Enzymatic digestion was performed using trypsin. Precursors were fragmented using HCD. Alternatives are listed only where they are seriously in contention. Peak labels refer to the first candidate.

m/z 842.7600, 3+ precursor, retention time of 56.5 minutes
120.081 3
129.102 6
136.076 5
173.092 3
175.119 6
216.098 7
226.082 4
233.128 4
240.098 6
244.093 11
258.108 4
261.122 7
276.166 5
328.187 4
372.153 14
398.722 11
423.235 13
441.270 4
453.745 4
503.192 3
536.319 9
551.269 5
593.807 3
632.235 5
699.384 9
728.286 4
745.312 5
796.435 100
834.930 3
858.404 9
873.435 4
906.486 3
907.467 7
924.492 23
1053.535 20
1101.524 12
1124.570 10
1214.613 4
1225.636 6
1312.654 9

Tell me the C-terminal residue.
Arginine (R)

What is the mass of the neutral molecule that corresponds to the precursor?
2525.258 Da, the result of (m/z minus 1.00728) times 3.

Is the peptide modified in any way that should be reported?
Yes, it carries deamidation on N9.

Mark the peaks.
120.081 -> imm(F), 136.076 -> imm(Y), 173.092 -> internal-TA, 175.119 -> y1, 216.098 -> a2, 226.082 -> b2-H2O, 233.128 -> internal-PY-CO, 240.098 -> internal-EQ-H2O, 244.093 -> b2, 258.108 -> internal-EQ, 261.122 -> internal-PY, 276.166 -> y2, 372.153 -> b3, 398.722 -> y6++, 423.235 -> y3, 453.745 -> y7-H2O++, 503.192 -> b4, 536.319 -> y4, 551.269 -> b9++, 632.235 -> b5, 699.384 -> y5, 728.286 -> b6-NH3, 745.312 -> b6, 796.435 -> y6, 834.930 -> y14++, 858.404 -> b7, 906.486 -> y7-H2O, 907.467 -> y7-NH3, 924.492 -> y7, 1053.535 -> y8, 1101.524 -> b9, 1124.570 -> y9, 1214.613 -> b10, 1312.654 -> y11

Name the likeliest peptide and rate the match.
NEQMELIKN[Deamidated]ISTAEQPYLFTR (prob. 99%)